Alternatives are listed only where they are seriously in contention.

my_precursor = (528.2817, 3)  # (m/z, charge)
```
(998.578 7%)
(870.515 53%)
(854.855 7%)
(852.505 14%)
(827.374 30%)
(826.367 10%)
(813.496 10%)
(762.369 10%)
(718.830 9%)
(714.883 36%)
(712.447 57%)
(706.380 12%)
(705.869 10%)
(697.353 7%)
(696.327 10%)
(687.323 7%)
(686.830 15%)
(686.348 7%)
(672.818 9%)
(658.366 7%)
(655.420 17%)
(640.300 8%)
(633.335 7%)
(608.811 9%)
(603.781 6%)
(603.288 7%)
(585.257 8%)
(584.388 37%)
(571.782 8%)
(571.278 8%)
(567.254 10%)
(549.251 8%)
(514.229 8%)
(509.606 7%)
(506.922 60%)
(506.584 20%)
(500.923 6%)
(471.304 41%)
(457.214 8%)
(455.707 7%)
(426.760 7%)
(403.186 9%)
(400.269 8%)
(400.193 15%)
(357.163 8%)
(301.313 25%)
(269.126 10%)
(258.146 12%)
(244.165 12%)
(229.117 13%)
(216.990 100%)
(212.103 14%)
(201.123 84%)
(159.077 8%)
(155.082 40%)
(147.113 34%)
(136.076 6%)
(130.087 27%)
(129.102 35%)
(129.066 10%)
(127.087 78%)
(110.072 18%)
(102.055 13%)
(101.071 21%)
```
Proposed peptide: GPGGGSTAQGTGALARPK
Estimated probability: 99%
Mods: none
Chemical formula: C65H111N23O23
Calculated mass: 1581.8223 Da
Bonds covered: 14 of 17
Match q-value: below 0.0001
Precursor neutral mass: 1581.823 Da
Order not shown by the fragments: G1-P2, G5-T7
Fragment matches: imm(Q) = 101.071 | a2 = 127.087 | int(GA) = 129.066 | y1-H2O = 129.102 | y1-NH3 = 130.087 | y1 = 147.113 | b2 = 155.082 | int(GT) = 159.077 | b3 = 212.103 | y2 = 244.165 | b4 = 269.126 | y3 = 400.269 | y9-H2O++ = 426.760 | y4 = 471.304 | b7 = 514.229 | b8-H2O = 567.254 | y5 = 584.388 | b8 = 585.257 | y6 = 655.420 | y16-H2O++ = 705.869 | y7 = 712.447 | y16++ = 714.883 | y8 = 813.496 | y9-H2O = 852.505 | y9 = 870.515 | y10 = 998.578

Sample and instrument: Source species: Mus musculus. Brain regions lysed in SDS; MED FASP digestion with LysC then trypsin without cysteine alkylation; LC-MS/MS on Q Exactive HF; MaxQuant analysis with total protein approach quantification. Experimental condition: strain: C57BL/10J; extract: SDS lysate, MED FASP LysC and trypsin digest. The enzyme used for digestion was trypsin. Instrument: Q Exactive HF; fragmentation: HCD.